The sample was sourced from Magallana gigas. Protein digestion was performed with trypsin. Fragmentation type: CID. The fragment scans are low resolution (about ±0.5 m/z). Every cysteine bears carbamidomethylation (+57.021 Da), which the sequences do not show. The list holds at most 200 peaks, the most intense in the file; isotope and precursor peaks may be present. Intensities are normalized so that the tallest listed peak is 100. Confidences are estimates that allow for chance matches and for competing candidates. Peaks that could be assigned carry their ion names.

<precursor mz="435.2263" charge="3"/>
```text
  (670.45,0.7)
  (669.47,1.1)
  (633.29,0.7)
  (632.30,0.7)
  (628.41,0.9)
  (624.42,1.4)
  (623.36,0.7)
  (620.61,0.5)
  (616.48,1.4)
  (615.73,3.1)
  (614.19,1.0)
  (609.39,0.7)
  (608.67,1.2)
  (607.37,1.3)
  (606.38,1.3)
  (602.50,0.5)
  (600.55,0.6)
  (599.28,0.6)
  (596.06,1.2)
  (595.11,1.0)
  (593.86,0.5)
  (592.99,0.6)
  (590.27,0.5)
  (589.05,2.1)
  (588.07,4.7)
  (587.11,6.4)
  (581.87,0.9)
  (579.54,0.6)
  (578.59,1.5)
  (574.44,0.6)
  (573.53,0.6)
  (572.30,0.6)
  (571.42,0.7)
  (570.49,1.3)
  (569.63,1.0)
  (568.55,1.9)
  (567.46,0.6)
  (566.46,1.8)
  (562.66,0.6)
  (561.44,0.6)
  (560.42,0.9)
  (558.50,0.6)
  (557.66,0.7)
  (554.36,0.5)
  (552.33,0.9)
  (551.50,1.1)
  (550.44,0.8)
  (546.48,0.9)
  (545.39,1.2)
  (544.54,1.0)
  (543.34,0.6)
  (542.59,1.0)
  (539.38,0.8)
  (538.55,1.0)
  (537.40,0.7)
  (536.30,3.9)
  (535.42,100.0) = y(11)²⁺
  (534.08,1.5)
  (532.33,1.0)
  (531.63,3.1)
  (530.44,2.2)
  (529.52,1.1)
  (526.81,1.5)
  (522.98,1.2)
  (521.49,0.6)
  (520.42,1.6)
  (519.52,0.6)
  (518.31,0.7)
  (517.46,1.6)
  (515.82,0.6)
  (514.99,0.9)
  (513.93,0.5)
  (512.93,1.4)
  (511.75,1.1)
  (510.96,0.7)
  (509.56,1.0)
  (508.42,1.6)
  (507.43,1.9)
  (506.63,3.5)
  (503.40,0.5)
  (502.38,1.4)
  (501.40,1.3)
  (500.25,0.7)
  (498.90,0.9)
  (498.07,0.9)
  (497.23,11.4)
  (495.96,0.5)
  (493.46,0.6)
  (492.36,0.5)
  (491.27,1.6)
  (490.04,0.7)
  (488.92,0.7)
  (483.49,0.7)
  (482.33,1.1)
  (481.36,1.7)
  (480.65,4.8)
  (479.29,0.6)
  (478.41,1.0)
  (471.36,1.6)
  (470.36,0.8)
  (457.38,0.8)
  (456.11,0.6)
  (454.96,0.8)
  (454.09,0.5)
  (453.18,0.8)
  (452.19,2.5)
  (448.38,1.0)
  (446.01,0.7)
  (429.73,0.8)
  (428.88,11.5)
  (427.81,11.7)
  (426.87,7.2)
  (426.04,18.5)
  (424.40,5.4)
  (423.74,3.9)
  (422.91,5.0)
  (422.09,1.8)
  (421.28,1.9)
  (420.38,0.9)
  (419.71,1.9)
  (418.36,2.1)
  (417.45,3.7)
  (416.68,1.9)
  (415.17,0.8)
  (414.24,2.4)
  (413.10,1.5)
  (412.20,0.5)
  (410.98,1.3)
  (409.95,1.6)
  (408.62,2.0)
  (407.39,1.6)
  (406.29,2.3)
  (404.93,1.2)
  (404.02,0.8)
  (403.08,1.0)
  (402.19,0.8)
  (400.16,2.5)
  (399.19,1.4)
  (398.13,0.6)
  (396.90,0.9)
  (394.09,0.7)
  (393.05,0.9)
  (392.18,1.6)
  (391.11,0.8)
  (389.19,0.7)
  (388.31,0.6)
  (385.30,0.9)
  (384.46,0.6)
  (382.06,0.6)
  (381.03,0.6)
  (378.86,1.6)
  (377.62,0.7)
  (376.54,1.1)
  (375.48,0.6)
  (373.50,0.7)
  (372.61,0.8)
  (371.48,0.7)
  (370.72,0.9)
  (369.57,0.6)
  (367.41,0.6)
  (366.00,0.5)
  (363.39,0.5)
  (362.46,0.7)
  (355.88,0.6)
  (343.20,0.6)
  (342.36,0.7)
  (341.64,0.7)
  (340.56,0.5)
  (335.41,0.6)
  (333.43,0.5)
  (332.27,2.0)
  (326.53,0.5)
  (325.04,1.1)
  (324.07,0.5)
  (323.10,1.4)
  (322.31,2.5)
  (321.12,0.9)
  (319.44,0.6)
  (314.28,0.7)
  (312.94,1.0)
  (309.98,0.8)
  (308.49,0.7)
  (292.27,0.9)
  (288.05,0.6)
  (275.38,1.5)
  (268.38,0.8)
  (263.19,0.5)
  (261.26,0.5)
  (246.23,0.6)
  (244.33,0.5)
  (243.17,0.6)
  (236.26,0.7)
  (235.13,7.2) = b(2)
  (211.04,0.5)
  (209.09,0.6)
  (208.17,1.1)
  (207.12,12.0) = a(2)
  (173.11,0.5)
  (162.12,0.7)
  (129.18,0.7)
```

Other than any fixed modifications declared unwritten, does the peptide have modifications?
Modifications to report: none.

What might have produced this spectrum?
SFGGVSNGPPEKK, good